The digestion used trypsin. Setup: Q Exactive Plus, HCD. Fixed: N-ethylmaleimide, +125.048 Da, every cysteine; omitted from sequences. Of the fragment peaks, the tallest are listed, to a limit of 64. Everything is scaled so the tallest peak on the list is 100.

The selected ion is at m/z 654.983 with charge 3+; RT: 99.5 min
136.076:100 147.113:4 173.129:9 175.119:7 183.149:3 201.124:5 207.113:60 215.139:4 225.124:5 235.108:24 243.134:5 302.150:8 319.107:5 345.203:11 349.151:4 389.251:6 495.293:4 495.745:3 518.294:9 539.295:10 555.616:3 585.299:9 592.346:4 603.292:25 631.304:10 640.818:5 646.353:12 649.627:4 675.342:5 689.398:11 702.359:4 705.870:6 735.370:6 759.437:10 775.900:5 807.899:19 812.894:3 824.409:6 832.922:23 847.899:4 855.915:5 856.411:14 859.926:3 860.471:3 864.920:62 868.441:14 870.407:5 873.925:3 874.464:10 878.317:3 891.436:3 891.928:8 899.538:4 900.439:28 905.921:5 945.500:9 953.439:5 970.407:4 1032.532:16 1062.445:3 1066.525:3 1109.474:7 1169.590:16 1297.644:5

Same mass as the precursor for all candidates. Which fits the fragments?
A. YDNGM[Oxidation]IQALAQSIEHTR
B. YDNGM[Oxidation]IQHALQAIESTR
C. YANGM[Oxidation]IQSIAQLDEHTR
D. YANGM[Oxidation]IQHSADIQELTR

Answer: D, YANGM[Oxidation]IQHSADIQELTR. The matched b and y ions number 3 for A, 2 for B, 11 for C and 17 for D.

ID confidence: secure, 99%
Fragment ions:
Imm-Y	136.076
y1	175.119
a2	207.113
internal LT	215.139
internal EL-H2O	225.124
b2	235.108
internal EL	243.134
internal NGM[Oxidation]	319.107
b3	349.151
y3	389.251
y4	518.294
y10²⁺	585.299
y11-NH3²⁺	640.818
y5	646.353
y12²⁺	705.870
y6	759.437
y14-CH4SO²⁺	775.900
y14²⁺	807.899
y15-CH4SO²⁺	832.922
y15-H2O²⁺	855.915
y15-NH3²⁺	856.411
y15²⁺	864.920
y16-CH4SO²⁺	868.441
y7	874.464
y16-H2O²⁺	891.436
y16-NH3²⁺	891.928
y16²⁺	900.439
y8	945.500
y9	1032.532
y10	1169.590
y11	1297.644